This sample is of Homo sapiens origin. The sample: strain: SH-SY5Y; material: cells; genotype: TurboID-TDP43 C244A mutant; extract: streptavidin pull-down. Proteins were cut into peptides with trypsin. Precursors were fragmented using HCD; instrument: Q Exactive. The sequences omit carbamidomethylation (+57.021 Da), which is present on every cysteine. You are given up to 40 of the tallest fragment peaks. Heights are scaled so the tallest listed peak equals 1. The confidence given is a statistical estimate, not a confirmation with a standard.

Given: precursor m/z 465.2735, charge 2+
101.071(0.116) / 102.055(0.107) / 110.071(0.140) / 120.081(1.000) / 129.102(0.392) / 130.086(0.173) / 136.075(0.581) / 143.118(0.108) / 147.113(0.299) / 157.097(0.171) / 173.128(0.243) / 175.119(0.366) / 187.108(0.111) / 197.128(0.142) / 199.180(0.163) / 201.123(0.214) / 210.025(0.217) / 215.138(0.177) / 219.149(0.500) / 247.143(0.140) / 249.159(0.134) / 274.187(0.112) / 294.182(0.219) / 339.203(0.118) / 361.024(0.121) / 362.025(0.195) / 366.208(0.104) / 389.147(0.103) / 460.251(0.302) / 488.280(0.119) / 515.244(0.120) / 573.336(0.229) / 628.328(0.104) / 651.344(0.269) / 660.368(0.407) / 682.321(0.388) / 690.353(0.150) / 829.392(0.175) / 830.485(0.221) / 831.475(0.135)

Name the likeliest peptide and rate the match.
1) VGLSIGVER | secure, 99%

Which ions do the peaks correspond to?
| m/z | ion |
|---|---|
| 660.37 | y6 |
| 129.10 | a2 |
| 175.12 | y1 |
| 460.25 | y4 |
| 573.34 | y5 |
| 157.10 | b2 |
| 339.20 | b4-18 |
| 102.06 | immonium E |

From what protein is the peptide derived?
Histidine--tRNA ligase, cytoplasmic (HARS1, P12081), residues 380 to 388 (other genes whose proteins hold it: 1).

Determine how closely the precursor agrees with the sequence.
The error is -1.9 ppm relative to the theoretical m/z of 465.2744.